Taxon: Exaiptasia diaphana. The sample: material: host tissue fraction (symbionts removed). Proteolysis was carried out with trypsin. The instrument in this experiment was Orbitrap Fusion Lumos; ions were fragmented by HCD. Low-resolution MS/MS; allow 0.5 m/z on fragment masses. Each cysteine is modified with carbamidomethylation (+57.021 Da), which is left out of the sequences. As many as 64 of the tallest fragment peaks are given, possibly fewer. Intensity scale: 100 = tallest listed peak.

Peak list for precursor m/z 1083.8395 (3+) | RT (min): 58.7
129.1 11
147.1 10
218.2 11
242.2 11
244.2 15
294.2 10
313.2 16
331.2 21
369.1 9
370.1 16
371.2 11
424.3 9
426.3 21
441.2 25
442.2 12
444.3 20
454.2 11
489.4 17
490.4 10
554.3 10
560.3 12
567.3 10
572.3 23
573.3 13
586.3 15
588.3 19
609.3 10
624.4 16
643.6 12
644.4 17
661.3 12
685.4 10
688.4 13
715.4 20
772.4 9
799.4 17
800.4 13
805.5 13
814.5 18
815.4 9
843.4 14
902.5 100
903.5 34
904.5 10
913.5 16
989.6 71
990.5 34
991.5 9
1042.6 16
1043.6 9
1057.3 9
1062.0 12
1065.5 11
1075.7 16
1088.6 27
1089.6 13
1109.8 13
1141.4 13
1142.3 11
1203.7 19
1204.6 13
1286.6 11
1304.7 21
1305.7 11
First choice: DAGSLQPSTTEGAAVVECTATDVSPGSTAGDVAK - very high
Molecular formula: C132H217N37O56S | Intensity explained: 54% | Backbone bonds with an ion: 17 of 33 | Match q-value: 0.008
Peak labels:
129.1	y1-H2O
147.1	y1
218.2	y2
244.2	b3
313.2	b4-H2O
331.2	b4
426.3	b5-H2O
444.3	b5
489.4	y5
554.3	b6-H2O
560.3	y6
572.3	b6
661.3	y7
688.4	y15++
805.5	y9
902.5	y10
903.5	y10 isotope
989.6	y11
990.5	y11 isotope
1088.6	y12
1089.6	y12 isotope
1203.7	y13
1204.6	y13 isotope
1286.6	b14
1304.7	y14
1305.7	y14 isotope